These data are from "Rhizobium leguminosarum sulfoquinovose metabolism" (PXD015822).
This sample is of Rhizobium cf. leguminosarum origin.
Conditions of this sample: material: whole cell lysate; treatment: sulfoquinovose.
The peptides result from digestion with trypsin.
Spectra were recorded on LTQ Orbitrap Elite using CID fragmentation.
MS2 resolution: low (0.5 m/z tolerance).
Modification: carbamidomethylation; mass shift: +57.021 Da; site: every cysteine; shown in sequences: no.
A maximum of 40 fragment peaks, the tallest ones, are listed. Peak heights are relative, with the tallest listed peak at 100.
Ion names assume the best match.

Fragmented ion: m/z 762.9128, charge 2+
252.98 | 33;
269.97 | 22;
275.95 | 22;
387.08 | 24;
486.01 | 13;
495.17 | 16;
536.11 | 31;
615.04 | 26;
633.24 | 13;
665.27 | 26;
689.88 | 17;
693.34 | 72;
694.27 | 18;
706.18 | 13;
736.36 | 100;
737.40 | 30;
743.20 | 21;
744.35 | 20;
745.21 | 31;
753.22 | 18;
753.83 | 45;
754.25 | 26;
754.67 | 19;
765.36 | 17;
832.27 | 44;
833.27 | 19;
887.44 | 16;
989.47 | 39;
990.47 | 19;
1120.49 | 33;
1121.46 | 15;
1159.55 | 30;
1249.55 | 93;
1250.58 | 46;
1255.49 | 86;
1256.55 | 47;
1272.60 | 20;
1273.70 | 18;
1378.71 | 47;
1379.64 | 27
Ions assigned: 275.95 y2 +EK, 536.11 y4 +ME, 832.27 y7 +APQ, 1255.49 y12, 706.18 y13²⁺ +R, 269.97 b2 +IR, 495.17 b5 +PGA, 693.34 b7 +VV, 989.47 b10 +APQ, 1120.49 b11 +M, 1249.55 b12 +E, 1378.71 b13 +E, 689.88 b13²⁺, 387.08 y3-H2O, 743.20 y6-H2O, 252.98 b2-NH3, 753.83 parent-H2O²⁺, 694.27 b7 M+1, 833.27 y7 M+1, 990.47 b10 M+1, 1121.46 b11 M+1, 1250.58 b12 M+1, 1256.55 y12 M+1, 1379.64 b13 M+1
Best candidate: IRPGAVVAPQMEEK
Est. probability: 0.99
Mods: none; Chemical formula: C66H113N19O20S; Theoretical neutral mass: 1523.8130 Da; Precursor mass error: -1.3 ppm; Matched intensity: 67%; Measured neutral mass: 1523.811 Da